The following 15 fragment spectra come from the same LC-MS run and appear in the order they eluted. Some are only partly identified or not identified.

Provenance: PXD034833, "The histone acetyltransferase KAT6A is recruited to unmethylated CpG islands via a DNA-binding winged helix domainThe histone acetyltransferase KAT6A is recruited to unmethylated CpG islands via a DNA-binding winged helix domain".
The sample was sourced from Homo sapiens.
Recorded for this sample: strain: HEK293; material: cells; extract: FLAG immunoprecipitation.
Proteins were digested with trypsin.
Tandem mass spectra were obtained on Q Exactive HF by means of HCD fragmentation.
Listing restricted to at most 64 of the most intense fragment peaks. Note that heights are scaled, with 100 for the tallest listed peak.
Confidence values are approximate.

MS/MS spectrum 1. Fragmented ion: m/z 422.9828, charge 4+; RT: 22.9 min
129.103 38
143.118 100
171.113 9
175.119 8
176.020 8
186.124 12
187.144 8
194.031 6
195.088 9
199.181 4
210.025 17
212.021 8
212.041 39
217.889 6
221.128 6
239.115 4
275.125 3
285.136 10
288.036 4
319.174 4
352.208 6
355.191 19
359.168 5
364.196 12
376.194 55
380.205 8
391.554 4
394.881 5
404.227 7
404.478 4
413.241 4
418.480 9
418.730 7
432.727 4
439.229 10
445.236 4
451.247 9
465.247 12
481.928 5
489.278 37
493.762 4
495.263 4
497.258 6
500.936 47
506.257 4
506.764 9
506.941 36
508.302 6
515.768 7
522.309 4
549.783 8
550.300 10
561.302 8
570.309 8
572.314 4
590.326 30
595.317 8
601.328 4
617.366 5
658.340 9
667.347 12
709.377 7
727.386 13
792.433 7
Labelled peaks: a2 = 143.118 | b2 = 171.113 | y1 = 175.119 | internal GK = 186.124 | internal GH = 195.088 | internal HT = 239.115 | internal HH = 275.125 | internal FH = 285.136 | y3 = 319.174 | y7-H2O++ = 355.191 | y4-NH3 = 359.168 | y7++ = 364.196 | y4 = 376.194 | internal GKGH = 380.205 | b8++ = 413.241 | precursor-H2O++++ = 418.480 | precursor-NH3++++ = 418.730 | y8++ = 432.727 | y12+++ = 445.236 | y5 = 489.278 | y9-H2O++ = 497.258 | y9++ = 506.257 | y14+++ = 506.941 | y10-H2O++ = 561.302 | y10++ = 570.309 | y6-H2O = 572.314 | y6 = 590.326 | y12-H2O++ = 658.340 | y12++ = 667.347 | y7-H2O = 709.377 | y7 = 727.386
Assignment: GLGKGHKFHHTIGGSR (99%)
Modified residues: none

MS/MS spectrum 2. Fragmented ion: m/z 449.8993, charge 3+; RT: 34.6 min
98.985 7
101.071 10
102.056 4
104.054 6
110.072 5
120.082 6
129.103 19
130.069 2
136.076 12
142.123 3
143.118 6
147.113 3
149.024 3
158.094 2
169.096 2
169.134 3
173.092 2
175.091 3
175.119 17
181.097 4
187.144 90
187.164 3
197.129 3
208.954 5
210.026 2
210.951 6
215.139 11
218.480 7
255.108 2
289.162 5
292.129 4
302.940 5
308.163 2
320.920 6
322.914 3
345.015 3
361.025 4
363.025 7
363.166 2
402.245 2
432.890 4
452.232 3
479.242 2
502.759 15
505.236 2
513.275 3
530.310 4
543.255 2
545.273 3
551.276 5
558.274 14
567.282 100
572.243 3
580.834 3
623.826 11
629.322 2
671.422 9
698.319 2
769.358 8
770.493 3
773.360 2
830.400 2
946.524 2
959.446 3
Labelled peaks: immonium E = 102.056 | y1-NH3 = 158.094 | y1 = 175.119 | a2 = 187.144 | b2-H2O = 197.129 | b2 = 215.139 | y7++ = 452.232 | y8++ = 502.759 | y4 = 505.236 | internal LREN = 513.275 | y9-H2O++ = 558.274 | y9++ = 567.282 | y10++ = 623.826 | y6-NH3 = 773.360
Assignment: TIETLRENSER (99%)
Modified residues: none

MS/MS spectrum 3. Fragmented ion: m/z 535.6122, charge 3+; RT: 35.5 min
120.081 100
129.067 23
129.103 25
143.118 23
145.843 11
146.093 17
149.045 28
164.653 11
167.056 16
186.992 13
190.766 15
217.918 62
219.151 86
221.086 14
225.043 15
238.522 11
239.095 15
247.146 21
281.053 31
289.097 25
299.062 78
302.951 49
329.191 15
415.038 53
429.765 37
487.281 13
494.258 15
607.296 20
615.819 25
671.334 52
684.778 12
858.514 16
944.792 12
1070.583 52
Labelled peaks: immonium F = 120.081 | y1-H2O = 129.103 | a2 = 219.151 | b2 = 247.146 | internal QC[Carbamidomethyl] = 289.097 | y7++ = 429.765 | y8++ = 487.281 | y10-NH3++ = 607.296 | y10++ = 615.819 | y11-NH3++ = 671.334 | y7 = 858.514 | y9 = 1070.583
Assignment: FVQC[Carbamidomethyl]PDGELQKRK (90%)
Modified residues: carbamidomethylation on C4

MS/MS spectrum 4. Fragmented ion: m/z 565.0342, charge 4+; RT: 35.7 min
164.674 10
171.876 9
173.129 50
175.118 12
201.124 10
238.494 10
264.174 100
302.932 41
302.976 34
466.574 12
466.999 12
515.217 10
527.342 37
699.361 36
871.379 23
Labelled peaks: a2 = 173.129 | y1 = 175.118 | b2 = 201.124 | y4++ = 264.174 | y13+++ = 466.574 | y4 = 527.342 | y13++ = 699.361
Assignment: TVNATGSSAAPGSSDKPSDPRVR (60%); or something else (40%)

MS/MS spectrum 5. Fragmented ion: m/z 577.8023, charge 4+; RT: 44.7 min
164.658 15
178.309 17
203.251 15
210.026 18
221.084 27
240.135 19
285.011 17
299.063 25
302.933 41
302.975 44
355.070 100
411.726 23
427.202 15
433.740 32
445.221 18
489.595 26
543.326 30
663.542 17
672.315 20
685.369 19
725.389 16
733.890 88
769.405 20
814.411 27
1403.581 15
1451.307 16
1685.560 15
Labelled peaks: b2-H2O = 240.135 | y14+++ = 489.595 | b6 = 672.315 | y13++ = 685.369 | y14-NH3++ = 725.389 | y14++ = 733.890 | y15++ = 769.405 | y8 = 814.411
Assignment: EKADEVVAPGQEKISSLSGAHR (60%); or something else (40%)

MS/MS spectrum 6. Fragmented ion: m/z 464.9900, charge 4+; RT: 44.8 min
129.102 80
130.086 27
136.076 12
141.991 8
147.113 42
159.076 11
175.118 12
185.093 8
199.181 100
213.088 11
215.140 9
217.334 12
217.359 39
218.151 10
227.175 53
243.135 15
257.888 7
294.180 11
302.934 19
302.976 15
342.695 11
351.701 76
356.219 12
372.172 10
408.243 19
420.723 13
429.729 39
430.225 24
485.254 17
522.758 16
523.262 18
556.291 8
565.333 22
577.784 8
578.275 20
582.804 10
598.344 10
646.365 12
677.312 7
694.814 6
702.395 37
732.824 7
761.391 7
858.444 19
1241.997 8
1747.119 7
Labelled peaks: y1-H2O = 129.102 | y1-NH3 = 130.086 | y1 = 147.113 | internal PD-CO = 185.093 | a2 = 199.181 | internal PD = 213.088 | internal IE-CO = 215.140 | b2 = 227.175 | internal IE = 243.135 | y2 = 294.180 | internal LIE = 356.219 | y7-H2O++ = 420.723 | y7++ = 429.729 | y9++ = 522.758 | y9++ isotope = 523.262 | y10-H2O++ = 577.784 | y10-NH3++ = 578.275 | b5 = 598.344 | y5 = 646.365 | y6 = 761.391 | y7 = 858.444
Assignment: ILIEESQDAPDHSKFK (99%)
Modified residues: none

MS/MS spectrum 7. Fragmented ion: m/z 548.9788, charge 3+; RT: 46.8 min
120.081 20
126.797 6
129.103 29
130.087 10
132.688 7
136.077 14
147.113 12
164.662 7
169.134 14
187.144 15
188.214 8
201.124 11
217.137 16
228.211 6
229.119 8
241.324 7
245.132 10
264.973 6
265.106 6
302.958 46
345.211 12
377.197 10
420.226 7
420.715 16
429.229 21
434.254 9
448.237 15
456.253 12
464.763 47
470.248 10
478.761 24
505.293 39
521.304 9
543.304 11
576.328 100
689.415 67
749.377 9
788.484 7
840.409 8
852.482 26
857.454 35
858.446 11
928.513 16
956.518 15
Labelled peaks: y1-H2O = 129.103 | y1-NH3 = 130.087 | y1 = 147.113 | internal LS = 201.124 | y6++ = 345.211 | b7-H2O++ = 420.226 | b7-NH3++ = 420.715 | b7++ = 429.229 | y3 = 434.254 | b8-NH3++ = 470.248 | b8++ = 478.761 | y4 = 505.293 | precursor-NH3+++ = 543.304 | y5 = 576.328 | y6 = 689.415 | y7 = 788.484 | b7 = 857.454 | b8 = 956.518
Assignment: KREELSNVLAAMRK (90%)
Modified residues: none

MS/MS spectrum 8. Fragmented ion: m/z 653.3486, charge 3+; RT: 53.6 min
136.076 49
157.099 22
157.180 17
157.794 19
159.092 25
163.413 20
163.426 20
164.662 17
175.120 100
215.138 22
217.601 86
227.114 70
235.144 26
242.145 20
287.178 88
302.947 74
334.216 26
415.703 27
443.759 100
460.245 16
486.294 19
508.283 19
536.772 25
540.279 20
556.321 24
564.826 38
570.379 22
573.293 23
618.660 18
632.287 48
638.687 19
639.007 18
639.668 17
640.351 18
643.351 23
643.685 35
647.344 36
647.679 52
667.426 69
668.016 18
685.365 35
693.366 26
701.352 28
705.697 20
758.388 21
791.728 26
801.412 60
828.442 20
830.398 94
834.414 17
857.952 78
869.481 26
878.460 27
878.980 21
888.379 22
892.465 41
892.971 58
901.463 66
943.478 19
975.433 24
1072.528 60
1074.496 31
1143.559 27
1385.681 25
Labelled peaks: y1 = 175.120 | b2-NH3 = 227.114 | y4++ = 287.178 | b7++ = 415.703 | y7++ = 443.759 | y8++ = 508.283 | b9++ = 536.772 | y4-NH3 = 556.321 | y9++ = 564.826 | b5 = 573.293 | precursor-H2O+++ = 647.344 | precursor-NH3+++ = 647.679 | y5-NH3 = 685.365 | y11++ = 693.366 | b6 = 701.352 | y13++ = 801.412 | b7 = 830.398 | y14++ = 857.952 | y7-NH3 = 869.481 | b15++ = 892.465 | b15++ isotope = 892.971 | b8 = 943.478 | b9 = 1072.528 | b10 = 1143.559 | b12 = 1385.681
Assignment: SRLSEQELEALELRER (99%)
Modified residues: none

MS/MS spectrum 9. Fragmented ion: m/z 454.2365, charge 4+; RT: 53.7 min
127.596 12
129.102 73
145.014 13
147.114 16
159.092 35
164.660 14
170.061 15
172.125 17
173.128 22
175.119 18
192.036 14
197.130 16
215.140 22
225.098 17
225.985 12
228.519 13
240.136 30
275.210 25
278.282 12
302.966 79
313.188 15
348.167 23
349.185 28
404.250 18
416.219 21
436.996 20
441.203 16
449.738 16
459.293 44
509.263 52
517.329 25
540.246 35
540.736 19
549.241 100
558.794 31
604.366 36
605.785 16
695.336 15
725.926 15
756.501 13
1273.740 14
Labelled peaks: y1-H2O = 129.102 | y1 = 147.114 | immonium W = 159.092 | b2 = 225.098 | y2 = 275.210 | b6++ = 348.167 | y3 = 404.250 | b7++ = 441.203 | precursor-H2O++++ = 449.738 | y4 = 517.329 | b5-H2O = 540.246 | b9++ = 549.241 | y5 = 604.366 | b10++ = 605.785 | b6 = 695.336
Assignment: HSSVFHWTDLSLEKK (99%)
Modified residues: none

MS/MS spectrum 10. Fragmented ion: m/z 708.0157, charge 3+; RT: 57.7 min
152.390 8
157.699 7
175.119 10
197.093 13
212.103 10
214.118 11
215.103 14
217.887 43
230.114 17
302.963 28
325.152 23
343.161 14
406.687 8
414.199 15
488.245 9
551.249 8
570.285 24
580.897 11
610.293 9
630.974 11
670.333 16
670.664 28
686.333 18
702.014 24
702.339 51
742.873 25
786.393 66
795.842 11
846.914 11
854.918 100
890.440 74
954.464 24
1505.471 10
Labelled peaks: y1 = 175.119 | b2-H2O = 197.093 | internal TQ-H2O = 212.103 | b2 = 215.103 | internal TQ = 230.114 | b3-H2O = 325.152 | b3 = 343.161 | b4 = 414.199 | b5 = 551.249 | y17+++ = 670.333 | y17+++ isotope = 670.664 | y11++ = 686.333 | precursor-H2O+++ = 702.014 | precursor-NH3+++ = 702.339 | y12++ = 742.873 | y13++ = 786.393 | y14++ = 854.918 | y15++ = 890.440 | y16++ = 954.464
Assignment: [Acetyl]-ATQAHSLSYAGC[Carbamidomethyl]NFLRQR (90%)
Modified residues: acetylation on the N-terminus and carbamidomethylation on C12

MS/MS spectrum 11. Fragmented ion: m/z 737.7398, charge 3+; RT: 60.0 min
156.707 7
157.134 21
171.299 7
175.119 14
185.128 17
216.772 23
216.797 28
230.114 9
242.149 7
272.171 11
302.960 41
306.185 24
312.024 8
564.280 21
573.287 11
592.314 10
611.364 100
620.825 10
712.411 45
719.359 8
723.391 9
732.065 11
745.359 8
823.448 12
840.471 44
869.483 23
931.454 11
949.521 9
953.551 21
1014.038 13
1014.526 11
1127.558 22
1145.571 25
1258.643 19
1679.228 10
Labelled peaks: a2 = 157.134 | y1 = 175.119 | b2 = 185.128 | internal QT = 230.114 | internal LQ = 242.149 | y2 = 272.171 | y6++ = 306.185 | b11-H2O++ = 564.280 | b11++ = 573.287 | y6 = 611.364 | b12-H2O++ = 620.825 | y7 = 712.411 | precursor-NH3+++ = 732.065 | y8-NH3 = 823.448 | y8 = 840.471 | y18++ = 949.521 | y9 = 953.551 | y19++ = 1014.038 | b11-H2O = 1127.558 | b11 = 1145.571 | b12 = 1258.643
Assignment: ALETSKADLESLLQTPGGKPR (90%)
Modified residues: none

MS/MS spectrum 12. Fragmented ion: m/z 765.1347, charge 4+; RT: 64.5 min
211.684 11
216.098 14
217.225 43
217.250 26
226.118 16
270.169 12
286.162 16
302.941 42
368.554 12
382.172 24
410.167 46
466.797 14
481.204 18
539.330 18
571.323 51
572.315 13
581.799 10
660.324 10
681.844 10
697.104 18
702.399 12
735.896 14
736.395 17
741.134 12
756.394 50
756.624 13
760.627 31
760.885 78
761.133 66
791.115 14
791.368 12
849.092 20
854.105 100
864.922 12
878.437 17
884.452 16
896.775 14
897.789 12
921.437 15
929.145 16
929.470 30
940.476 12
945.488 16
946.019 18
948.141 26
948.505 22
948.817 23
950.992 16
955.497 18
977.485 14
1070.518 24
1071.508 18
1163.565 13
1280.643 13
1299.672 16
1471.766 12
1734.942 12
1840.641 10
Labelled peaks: b2 = 216.098 | internal QP = 226.118 | y5++ = 286.162 | b5-NH3 = 410.167 | b6-NH3 = 481.204 | y5 = 571.323 | y25++++ = 697.104 | y7 = 756.394 | precursor-H2O++++ = 760.627 | precursor-NH3++++ = 760.885 | precursor-NH3++++ isotope = 761.133 | y22+++ = 854.105 | y8 = 884.452 | y24+++ = 896.775 | b17-H2O++ = 921.437 | y25+++ = 929.145 | y26+++ = 948.141 | y9 = 955.497 | y10 = 1070.518 | y22++ = 1280.643 | y12 = 1299.672
Assignment: QSGPGAPNLDRFYQQVTKDAQGQPGLER (90%)
Modified residues: none

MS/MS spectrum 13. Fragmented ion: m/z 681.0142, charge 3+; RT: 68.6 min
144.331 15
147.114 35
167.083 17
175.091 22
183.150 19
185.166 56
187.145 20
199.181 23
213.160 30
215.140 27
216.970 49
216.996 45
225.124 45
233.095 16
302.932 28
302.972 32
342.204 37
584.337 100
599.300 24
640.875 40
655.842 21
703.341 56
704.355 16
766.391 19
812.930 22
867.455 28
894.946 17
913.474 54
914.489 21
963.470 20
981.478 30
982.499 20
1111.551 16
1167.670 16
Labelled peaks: y1 = 147.114 | a2 = 175.091 | y3++ = 187.145 | b7 = 703.341 | y6 = 766.391 | y7 = 867.455 | b9 = 913.474 | y8-H2O = 963.470 | y8 = 981.478 | y9-NH3 = 1111.551
Assignment: AMLKDSGPLFNTDYDILK (90%)
Modified residues: none

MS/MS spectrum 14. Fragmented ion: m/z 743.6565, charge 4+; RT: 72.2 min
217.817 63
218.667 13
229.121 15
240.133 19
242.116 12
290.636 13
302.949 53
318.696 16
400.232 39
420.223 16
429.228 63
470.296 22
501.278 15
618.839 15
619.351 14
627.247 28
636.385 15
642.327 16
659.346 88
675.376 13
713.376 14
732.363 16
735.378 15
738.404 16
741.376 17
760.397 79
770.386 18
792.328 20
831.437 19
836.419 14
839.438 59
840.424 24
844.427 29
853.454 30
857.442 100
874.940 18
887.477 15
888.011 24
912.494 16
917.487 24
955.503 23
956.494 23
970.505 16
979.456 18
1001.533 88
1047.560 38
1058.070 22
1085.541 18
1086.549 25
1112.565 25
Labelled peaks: y3 = 400.232 | y8-H2O++ = 420.223 | y8++ = 429.228 | internal DLKL = 470.296 | y4 = 501.278 | y6-NH3 = 642.327 | y6 = 659.346 | y7 = 760.397 | y8-H2O = 839.438 | y8-NH3 = 840.424 | y8 = 857.442 | b15++ = 887.477 | b17++ = 1001.533 | b9 = 1047.560 | b18++ = 1058.070 | y10 = 1085.541 | y10 isotope = 1086.549
Assignment: IGLTKLNC[Carbamidomethyl]FLEQDLKLDIPTGTTPQR (90%)
Modified residues: carbamidomethylation on C8

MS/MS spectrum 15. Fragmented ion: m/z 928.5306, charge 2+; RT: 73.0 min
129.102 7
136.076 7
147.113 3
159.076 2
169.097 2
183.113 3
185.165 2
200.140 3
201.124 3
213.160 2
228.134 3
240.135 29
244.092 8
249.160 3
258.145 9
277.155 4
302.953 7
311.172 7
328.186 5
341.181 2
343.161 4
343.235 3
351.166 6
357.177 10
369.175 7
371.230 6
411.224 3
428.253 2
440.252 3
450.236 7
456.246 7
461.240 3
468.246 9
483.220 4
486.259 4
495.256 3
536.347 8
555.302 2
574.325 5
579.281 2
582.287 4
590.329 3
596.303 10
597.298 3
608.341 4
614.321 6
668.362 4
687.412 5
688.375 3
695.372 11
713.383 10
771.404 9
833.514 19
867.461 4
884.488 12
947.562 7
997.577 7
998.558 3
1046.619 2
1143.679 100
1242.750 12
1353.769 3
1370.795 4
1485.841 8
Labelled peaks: y1-H2O = 129.102 | immonium Y = 136.076 | y1 = 147.113 | b2 = 159.076 | internal TV-H2O = 183.113 | internal VL-CO = 185.165 | internal QV-CO = 200.140 | internal TV = 201.124 | internal VL = 213.160 | internal QV = 228.134 | b3-H2O = 240.135 | internal DQ = 244.092 | internal LY-CO = 249.160 | b3 = 258.145 | internal LY = 277.155 | internal PVN = 311.172 | internal VLD = 328.186 | internal DQV = 343.161 | a4 = 343.235 | internal LDQ = 357.177 | b4 = 371.230 | internal VLDQ = 456.246 | internal PSLY = 461.240 | b5-H2O = 468.246 | b5 = 486.259 | internal PVNPS = 495.256 | y4 = 536.347 | internal PSLYL = 574.325 | b6-H2O = 596.303 | b6-NH3 = 597.298 | internal PVNPSL = 608.341 | b6 = 614.321 | internal PSLYLI = 687.412 | b7-H2O = 695.372 | b7 = 713.383 | y7 = 833.514 | y8 = 947.562 | y9 = 1046.619 | y10 = 1143.679 | y11 = 1242.750 | y12-NH3 = 1353.769 | y12 = 1370.795 | y13 = 1485.841
Assignment: GTVLDQVPVNPSLYLIK (99%)
Modified residues: none